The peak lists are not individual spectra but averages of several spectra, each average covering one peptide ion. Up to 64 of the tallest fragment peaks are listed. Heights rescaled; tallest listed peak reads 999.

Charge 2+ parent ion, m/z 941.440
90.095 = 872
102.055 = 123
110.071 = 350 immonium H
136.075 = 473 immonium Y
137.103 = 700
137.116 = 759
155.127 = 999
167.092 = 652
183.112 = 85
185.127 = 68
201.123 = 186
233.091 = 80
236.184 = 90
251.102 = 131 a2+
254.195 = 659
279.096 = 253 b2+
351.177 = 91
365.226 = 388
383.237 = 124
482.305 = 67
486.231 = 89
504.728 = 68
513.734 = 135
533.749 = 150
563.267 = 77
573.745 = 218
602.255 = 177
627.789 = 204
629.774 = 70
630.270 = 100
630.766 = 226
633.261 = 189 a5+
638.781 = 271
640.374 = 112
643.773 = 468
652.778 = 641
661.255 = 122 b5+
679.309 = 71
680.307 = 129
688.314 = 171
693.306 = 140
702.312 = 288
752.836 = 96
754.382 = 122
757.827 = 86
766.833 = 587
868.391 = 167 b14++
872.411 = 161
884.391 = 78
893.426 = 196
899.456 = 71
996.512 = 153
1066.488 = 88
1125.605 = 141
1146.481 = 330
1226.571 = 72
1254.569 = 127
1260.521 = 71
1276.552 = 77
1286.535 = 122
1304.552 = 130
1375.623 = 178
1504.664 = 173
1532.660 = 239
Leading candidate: YDSTH(+57.02)GR(+57.02)FDGTVE(+57.02)VK
ID confidence: very low
Close rivals: YDSTH(+57.02)GR(+57.02)FD(+57.02)GTVEVK [very low]

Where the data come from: Taxonomy: Escherichia coli. Fragmentation was done with HCD.